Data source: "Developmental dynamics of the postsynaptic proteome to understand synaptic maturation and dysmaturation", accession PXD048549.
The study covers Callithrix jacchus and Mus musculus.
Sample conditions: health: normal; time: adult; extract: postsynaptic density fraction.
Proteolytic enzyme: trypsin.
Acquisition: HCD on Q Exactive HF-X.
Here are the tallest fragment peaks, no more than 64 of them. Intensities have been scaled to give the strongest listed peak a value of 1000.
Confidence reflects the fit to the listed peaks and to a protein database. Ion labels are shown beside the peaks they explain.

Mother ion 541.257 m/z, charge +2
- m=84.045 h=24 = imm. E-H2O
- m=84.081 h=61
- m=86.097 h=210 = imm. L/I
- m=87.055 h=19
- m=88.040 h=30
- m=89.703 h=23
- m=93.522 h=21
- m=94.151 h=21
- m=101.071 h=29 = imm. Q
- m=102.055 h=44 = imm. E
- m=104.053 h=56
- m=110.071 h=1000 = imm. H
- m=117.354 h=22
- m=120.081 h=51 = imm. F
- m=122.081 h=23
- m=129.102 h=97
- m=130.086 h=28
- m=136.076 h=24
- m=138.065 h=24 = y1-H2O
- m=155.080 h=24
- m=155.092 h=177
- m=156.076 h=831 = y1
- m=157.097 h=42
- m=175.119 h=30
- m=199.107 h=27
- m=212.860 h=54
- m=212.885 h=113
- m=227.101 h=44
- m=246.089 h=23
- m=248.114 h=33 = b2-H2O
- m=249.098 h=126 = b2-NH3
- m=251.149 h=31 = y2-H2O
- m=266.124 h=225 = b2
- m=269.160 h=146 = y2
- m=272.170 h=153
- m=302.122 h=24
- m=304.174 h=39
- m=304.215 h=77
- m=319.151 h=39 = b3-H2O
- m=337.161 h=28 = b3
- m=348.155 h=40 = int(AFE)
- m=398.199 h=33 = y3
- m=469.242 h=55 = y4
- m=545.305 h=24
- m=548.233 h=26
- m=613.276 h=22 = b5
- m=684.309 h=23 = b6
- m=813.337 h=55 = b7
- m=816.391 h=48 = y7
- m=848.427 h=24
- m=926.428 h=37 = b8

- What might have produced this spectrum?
  HQAFEAELH
Confidence: almost certain, 99%

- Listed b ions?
  b2, b3, b5, b6, b7 and b8.